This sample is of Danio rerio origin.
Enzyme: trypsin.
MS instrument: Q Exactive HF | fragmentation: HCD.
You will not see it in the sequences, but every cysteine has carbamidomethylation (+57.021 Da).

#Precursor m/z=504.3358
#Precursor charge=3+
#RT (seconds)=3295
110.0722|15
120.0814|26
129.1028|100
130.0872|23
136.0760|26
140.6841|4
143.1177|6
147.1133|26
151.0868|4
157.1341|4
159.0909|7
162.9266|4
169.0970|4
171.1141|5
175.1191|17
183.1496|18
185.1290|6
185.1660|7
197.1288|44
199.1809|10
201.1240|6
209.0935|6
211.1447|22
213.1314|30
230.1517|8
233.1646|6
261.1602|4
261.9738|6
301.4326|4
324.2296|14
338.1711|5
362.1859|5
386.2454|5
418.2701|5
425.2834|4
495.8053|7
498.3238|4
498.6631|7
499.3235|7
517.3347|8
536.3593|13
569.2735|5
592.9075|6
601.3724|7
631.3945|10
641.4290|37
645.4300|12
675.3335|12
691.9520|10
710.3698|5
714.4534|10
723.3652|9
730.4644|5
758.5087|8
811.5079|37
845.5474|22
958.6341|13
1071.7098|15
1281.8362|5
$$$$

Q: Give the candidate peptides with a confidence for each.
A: KTPLLLSIKVSAIK
P(correct): 99%
Other possibilities: n/a

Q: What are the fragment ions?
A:
m/z 129.1028: y1-H2O
m/z 130.0872: y1-NH3
m/z 147.1133: y1
m/z 201.1240: y4-NH3²⁺
m/z 230.1517: b2
m/z 324.2296: PLL internal
m/z 418.2701: y4
m/z 425.2834: b8-NH3²⁺
m/z 498.3238: prec-H2O³⁺
m/z 498.6631: prec-NH3³⁺
m/z 499.3235: y5-H2O
m/z 517.3347: y5
m/z 536.3593: y10²⁺
m/z 592.9075: y11²⁺
m/z 641.4290: y12²⁺
m/z 645.4300: y6
m/z 691.9520: y13²⁺
m/z 758.5087: y7
m/z 845.5474: y8
m/z 958.6341: y9
m/z 1071.7098: y10
m/z 1281.8362: y12

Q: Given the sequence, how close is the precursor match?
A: That is an error of -0.2 ppm, since the calculated m/z is 504.3359.

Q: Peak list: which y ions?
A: y1, y4, y5, y6, y7, y8, y9, y10, y11, y12 and y13.

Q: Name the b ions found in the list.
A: b2.